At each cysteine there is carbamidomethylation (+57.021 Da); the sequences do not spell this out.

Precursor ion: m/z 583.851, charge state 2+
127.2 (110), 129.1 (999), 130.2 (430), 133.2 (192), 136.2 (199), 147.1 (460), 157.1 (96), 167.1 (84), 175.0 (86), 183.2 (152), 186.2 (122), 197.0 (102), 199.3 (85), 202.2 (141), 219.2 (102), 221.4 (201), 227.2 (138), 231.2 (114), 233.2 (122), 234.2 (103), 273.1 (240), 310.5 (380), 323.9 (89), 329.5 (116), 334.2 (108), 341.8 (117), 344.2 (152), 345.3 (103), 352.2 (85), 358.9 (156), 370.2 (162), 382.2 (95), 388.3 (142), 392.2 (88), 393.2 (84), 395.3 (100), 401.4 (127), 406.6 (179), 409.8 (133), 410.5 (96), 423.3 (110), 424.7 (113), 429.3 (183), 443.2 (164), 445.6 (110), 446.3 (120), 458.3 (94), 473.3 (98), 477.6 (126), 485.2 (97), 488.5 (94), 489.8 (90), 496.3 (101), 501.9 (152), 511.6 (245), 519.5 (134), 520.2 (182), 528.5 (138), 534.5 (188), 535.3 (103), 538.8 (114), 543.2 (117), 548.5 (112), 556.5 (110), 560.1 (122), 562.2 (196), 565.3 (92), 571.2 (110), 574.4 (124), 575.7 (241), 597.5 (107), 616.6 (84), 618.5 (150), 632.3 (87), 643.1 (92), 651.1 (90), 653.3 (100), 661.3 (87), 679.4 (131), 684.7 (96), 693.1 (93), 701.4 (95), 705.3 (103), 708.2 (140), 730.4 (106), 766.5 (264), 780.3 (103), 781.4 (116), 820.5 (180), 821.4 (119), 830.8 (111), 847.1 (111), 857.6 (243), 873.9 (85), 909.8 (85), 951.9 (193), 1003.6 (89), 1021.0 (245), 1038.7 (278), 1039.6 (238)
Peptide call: KSGKPVFIYK
Match probability: 99%
PTMs: none; Calculated monoisotopic mass: 1165.6859 Da; Organism: Homo sapiens; Neutral mass: 1165.687 Da; Residues the ladder does not order: S2-G3, P5-V6
Identified fragments:
mz,ion
129.1,y1-H2O
136.2,imm(Y)
147.1,y1
273.1,b3
310.5,y2
401.4,b4
423.3,y3
597.5,b6
766.5,y6
857.6,b8
1003.6,b9-NH3
1038.7,y9

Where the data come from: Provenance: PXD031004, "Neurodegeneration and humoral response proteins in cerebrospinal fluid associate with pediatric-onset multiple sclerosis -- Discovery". In terms of species, the sample is from Homo sapiens. Sample conditions: material: cerebrospinal fluid; time: first demyelinating attack. The protease here was trypsin. Instrument of acquisition: Orbitrap Fusion. Fragment m/z values are accurate only to about 0.5.